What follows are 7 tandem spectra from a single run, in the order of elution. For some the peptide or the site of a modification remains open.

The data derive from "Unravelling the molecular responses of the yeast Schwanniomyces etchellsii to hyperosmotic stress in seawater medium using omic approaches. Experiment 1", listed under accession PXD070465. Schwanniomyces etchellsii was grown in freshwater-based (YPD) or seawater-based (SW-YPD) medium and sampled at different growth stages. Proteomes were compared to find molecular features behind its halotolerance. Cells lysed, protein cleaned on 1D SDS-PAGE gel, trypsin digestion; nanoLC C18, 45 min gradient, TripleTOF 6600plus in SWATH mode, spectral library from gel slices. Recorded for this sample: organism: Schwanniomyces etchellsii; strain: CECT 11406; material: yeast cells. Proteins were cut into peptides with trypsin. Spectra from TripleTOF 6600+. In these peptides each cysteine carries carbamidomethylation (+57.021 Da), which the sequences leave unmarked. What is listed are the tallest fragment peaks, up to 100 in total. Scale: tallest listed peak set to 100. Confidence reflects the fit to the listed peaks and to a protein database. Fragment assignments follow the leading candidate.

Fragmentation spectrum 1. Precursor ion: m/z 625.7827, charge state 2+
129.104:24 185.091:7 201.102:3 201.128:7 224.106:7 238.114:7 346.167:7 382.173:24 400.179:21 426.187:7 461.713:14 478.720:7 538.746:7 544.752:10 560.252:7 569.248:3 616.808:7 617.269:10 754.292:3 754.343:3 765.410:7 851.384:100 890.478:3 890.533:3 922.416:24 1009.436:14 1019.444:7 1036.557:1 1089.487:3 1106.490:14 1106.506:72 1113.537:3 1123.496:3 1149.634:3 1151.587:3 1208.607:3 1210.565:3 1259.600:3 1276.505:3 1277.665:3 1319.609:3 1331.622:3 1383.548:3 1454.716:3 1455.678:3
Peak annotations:
754.343: y6+
851.384: y7+
426.187: y7++
922.416: y8+
461.713: y8++
1009.436: y9+
1106.506: y10+
400.179: b5+
1089.487: y10-NH3+
544.752: y10-H2O++
224.106: b3-H2O+
382.173: b5-H2O+
617.269: prec-NH3++
185.091: int. SP
Possible identities:
* GSPSAPQCGFSR (prob. 90%)

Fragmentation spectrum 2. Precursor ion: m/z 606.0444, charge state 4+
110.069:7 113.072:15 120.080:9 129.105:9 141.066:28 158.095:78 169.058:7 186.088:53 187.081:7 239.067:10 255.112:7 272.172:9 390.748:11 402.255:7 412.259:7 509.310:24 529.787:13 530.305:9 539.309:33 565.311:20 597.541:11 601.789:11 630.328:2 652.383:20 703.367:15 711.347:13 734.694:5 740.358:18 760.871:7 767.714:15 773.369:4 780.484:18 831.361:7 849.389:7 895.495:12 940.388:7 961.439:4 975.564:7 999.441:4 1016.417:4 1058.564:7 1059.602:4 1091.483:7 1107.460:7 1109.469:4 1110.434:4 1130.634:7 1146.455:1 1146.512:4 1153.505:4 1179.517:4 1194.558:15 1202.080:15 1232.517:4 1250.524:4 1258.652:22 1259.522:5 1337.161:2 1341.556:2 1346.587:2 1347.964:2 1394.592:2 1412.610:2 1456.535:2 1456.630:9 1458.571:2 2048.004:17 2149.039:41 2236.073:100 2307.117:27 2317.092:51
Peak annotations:
539.309: y4+
652.383: y5+
780.484: y6+
390.748: y6++
895.495: y7+
1058.564: y8+
529.787: y8++
565.311: y9++
1258.652: y10+
703.367: y11++
760.871: y12++
2048.004: y16+
2149.039: y17+
2236.073: y18+
2307.117: y19+
186.088: b2+
169.058: b2-NH3+
255.112: b3-H2O+
1346.587: b12-NH3+
158.095: a2+
601.789: prec-NH3++++
110.069: immonium H
120.080: immonium F
Possible identities:
* NASTQERNDFEAYDKIHNIR (prob. 99%)

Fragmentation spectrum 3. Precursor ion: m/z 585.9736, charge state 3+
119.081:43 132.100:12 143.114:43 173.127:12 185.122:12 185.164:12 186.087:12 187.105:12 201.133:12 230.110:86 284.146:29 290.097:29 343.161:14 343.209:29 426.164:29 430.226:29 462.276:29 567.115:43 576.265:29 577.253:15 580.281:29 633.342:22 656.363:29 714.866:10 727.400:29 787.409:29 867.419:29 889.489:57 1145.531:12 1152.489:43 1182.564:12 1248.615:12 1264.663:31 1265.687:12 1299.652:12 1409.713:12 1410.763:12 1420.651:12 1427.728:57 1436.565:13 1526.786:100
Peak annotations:
889.489: y9+
1264.663: y12+
1427.728: y13+
1526.786: y14+
230.110: b2+
867.419: b7+
1409.713: y13-H2O+
426.164: int. YFD
Possible identities:
* TQVYFDISANGSKLGR (prob. 85%)

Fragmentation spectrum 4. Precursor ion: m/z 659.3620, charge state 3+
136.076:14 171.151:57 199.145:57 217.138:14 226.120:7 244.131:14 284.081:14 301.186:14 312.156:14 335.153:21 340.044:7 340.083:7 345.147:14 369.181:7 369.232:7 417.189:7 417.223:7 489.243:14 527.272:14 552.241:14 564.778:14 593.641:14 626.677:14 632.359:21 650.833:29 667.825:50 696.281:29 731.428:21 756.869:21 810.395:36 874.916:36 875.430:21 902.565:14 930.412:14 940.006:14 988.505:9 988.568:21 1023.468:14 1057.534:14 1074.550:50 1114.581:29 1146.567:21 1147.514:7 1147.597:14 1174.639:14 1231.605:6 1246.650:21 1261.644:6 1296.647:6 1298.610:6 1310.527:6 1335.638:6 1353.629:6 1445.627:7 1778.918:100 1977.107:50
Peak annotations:
632.359: y5+
731.428: y6+
988.568: y9+
1174.639: y11+
199.145: b2+
527.272: b5+
988.505: b9+
1146.567: b11+
1057.534: b10-H2O+
564.778: b11-H2O++
171.151: a2+
Possible identities:
* VVVNDFKDASAVVDEIKK (prob. 90%)

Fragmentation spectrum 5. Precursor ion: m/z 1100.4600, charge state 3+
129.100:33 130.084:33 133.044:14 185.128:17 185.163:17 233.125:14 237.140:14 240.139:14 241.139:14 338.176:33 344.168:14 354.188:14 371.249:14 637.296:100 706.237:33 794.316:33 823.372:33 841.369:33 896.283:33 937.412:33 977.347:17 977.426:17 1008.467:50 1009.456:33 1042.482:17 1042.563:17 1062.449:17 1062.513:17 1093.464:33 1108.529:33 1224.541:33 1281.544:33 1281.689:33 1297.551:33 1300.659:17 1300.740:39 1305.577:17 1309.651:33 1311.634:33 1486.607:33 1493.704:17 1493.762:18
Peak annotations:
338.176: y2+
637.296: y5+
823.372: y6+
937.412: y7+
1008.467: y8+
1297.551: b11+
1305.577: y11-H2O+
841.369: y14-NH3++
706.237: b6-NH3+
133.044: immonium C(cam)
Possible identities:
* WSGNYDNSPYIGSCDPYTDVANWPSDYR (prob. 60%)

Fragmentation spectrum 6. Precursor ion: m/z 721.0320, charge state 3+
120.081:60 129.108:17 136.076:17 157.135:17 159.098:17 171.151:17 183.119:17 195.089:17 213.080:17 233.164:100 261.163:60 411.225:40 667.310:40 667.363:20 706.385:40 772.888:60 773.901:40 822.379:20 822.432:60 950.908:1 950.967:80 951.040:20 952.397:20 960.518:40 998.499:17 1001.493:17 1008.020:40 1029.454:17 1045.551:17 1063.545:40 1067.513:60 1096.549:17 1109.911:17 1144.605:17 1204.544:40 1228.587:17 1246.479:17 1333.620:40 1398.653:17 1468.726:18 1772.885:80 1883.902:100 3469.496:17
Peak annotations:
1067.513: y9+
1204.544: y10+
772.888: y13++
822.432: y14++
1772.885: y15+
950.967: y16++
261.163: b2+
1883.902: y16-NH3+
998.499: y17-H2O++
233.164: a2+
120.081: immonium F
Possible identities:
* FIQEVVIQHDLEEFEASK (prob. 90%)

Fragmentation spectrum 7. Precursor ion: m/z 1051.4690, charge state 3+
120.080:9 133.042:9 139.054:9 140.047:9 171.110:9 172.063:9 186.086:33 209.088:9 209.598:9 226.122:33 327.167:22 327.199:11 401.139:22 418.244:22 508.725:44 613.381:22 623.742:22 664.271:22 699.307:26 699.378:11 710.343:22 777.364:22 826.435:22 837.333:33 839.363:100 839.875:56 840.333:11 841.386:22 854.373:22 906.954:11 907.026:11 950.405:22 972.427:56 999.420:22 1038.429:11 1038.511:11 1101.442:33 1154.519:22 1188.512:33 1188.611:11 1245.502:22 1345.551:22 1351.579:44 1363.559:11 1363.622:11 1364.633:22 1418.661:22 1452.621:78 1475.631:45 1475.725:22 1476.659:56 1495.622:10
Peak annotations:
418.244: y4+
710.343: y6+
841.386: y7+
972.427: y8+
1188.512: y10+
1351.579: y11+
1452.621: y12+
839.363: y14++
186.086: b2+
699.307: b7+
1475.631: b14+
999.420: b10-NH3+
1245.502: b12-H2O+
1345.551: b13-NH3+
327.167: int. PQT
401.139: int. GDNN
664.271: int. PGYCSV
133.042: immonium C(cam)
Possible identities:
* NALGDNNPGYCSVIPQTYSEMMEYVSGR (prob. 90%)